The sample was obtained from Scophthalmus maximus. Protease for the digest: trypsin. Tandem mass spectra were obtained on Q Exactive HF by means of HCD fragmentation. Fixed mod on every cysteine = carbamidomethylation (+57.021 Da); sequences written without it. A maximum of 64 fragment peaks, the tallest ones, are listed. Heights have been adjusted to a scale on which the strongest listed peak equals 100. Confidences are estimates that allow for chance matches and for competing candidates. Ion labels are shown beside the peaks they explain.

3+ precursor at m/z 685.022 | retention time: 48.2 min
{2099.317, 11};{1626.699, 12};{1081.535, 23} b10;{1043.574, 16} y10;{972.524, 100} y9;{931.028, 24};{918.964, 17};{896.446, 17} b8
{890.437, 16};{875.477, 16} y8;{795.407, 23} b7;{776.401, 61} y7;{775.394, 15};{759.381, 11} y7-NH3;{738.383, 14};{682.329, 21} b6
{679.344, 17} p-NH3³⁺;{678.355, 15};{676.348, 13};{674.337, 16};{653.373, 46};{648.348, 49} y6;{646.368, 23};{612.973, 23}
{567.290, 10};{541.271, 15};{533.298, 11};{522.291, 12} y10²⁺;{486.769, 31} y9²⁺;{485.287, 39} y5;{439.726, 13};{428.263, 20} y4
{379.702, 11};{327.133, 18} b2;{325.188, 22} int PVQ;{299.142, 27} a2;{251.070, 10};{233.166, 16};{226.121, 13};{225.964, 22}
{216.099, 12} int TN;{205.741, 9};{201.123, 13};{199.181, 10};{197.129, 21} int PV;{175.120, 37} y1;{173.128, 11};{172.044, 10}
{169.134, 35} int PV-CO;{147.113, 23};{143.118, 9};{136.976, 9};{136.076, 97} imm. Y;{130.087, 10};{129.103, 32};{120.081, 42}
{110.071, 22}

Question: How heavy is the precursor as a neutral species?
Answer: 2052.044 Da, where the mass equals 3 times (m/z − 1.00728).

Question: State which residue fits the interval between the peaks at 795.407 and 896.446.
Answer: A gap of 101.039 fits threonine (T), residue mass 101.048.

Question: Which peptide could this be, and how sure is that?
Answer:
1. YYQGGLLTNAPVQYGPGVR [99%]

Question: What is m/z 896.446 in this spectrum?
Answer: m/z 896.446 is labelled b8, which refers to the first 8 residues (YYQGGLLT), charge 1+.

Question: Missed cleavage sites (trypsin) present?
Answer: The peptide contains none.